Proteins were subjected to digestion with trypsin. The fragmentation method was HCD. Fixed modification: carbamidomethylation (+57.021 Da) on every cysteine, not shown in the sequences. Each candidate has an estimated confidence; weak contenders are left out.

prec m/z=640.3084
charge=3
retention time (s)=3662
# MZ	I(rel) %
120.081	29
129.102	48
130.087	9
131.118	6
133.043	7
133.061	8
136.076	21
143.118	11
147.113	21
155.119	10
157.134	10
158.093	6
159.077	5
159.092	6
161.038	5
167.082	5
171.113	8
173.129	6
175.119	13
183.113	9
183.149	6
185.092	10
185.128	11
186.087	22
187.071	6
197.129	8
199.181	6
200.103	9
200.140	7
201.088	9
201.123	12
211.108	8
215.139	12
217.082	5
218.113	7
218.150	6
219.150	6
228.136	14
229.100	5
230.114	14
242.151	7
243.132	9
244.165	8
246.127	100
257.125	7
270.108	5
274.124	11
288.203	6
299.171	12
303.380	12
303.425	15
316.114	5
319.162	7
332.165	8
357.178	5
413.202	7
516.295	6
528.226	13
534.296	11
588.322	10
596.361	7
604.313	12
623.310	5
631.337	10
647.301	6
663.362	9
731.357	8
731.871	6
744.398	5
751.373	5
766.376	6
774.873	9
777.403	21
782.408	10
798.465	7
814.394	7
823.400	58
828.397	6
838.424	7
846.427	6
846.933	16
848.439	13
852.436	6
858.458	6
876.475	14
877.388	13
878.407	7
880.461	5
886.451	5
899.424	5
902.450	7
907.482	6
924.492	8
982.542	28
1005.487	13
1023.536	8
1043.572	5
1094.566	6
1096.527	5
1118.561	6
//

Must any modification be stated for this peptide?
No modification to report.

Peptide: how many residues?
17 residues long.

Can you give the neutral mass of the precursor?
1917.903 Da, i.e. (m/z − 1.00728) × 3.

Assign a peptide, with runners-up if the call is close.
CIPSLDDIKTEGEDQAK, 0.99

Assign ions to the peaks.
129.102 [y1-H2O] | 130.087 [y1-NH3] | 133.043 [a1] | 147.113 [y1] | 200.140 [y2-H2O] | 201.123 [y2-NH3] | 218.150 [y2] | 246.127 [a2] | 274.124 [b2] | 316.114 [int(EGE)] | 413.202 [int(PSLD)] | 528.226 [int(PSLDD)] | 647.301 [y6] | 731.357 [y13 2+] | 774.873 [y14 2+] | 814.394 [y15-H2O 2+] | 823.400 [y15 2+] | 877.388 [y8] | 1005.487 [y9] | 1118.561 [y10]

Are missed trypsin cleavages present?
1, C-terminal to K9.